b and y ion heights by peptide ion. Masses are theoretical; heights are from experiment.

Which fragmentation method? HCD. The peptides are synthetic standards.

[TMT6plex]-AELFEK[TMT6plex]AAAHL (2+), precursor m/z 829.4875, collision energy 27
> 269.161=330 = y(2)
> 301.207=60 = b(1)
> 340.198=90 = y(3)
> 411.235=50 = y(4)
> 430.250=120 = b(2)
> 482.272=50 = y(5)
> 543.334=90 = b(3)
> 588.855=20 = b(6) 2+
> 624.374=60 = b(7) 2+
> 659.892=180 = b(8) 2+
> 690.402=40 = b(4)
> 695.411=470 = b(9) 2+
> 763.940=999 = b(10) 2+
> 819.445=100 = b(5)
> 839.530=100 = y(6)
> 968.573=40 = y(7)
> 1115.641=40 = y(8)
> 1176.703=30 = b(6)
> 1228.725=40 = y(9)
> 1247.740=30 = b(7)
> 1318.777=50 = b(8)
> 1389.814=110 = b(9)

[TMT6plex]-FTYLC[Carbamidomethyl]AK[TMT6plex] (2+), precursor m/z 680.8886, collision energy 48
> 376.276=420 = y(1)
> 377.239=999 = b(1)
> 447.313=250 = y(2)
> 478.286=739 = b(2)
> 607.344=200 = y(3)
> 641.350=350 = b(3)
> 720.428=80 = y(4)
> 754.434=120 = b(4)
> 883.491=30 = y(5)
> 914.464=30 = b(5)
> 984.539=20 = y(6)

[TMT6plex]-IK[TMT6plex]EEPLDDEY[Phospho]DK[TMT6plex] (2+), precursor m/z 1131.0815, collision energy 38
> 343.254=200 = b(1)
> 376.276=999 = y(1)
> 491.303=140 = y(2)
> 700.512=260 = b(2)
> 734.332=90 = y(3)
> 829.555=280 = b(3)
> 863.375=130 = y(4)
> 958.597=470 = b(4)
> 959.958=80 = y(11) 2+
> 978.402=250 = y(5)
> 1093.429=60 = y(6)
> 1168.734=60 = b(6)
> 1283.761=280 = b(7)
> 1303.566=170 = y(8)
> 1398.788=180 = b(8)
> 1527.831=50 = b(9)
> 1885.887=50 = b(11)

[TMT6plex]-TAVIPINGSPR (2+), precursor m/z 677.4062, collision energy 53
> 175.119=240 = y(1)
> 272.172=220 = y(2)
> 331.218=549 = b(1)
> 359.204=20 = y(3)
> 402.255=999 = b(2)
> 416.225=50 = y(4)
> 501.323=729 = b(3)
> 530.268=30 = y(5)
> 614.407=220 = b(4)
> 643.352=10 = y(6)
> 740.405=40 = y(7)

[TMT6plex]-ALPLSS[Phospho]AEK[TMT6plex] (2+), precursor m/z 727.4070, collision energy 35
> 301.207=849 = b(1)
> 376.276=619 = y(1)
> 414.291=999 = b(2)
> 505.318=60 = y(2)
> 511.344=40 = b(3)
> 520.765=20 = y(7) 2+
> 576.355=170 = y(3)
> 577.307=110 = y(8) 2+
> 624.428=130 = b(4)
> 711.460=50 = b(5)
> 1040.523=60 = y(7)

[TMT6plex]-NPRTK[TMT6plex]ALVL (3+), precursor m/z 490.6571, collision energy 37
> 132.102=302 = y(1)
> 231.170=395 = y(2)
> 299.187=209 = b(3) 2+
> 344.213=999 = b(1)
> 349.711=70 = b(4) 2+
> 528.340=209 = b(5) 2+
> 563.879=859 = y(8) 2+
> 620.401=372 = b(7) 2+
> 669.935=46 = b(8) 2+
> 772.549=46 = y(5)
> 873.597=70 = y(6)

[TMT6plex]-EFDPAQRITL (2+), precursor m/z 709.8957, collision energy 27
> 233.150=10 = y(2)
> 359.213=50 = b(1)
> 506.281=20 = b(2)
> 537.282=60 = b(7) 2+
> 593.825=40 = b(8) 2+
> 621.308=999 = b(3)
> 644.348=50 = b(9) 2+
> 789.398=20 = b(5)
> 798.483=849 = y(7)
> 913.510=20 = y(8)
> 917.457=10 = b(6)
> 1060.579=30 = y(9)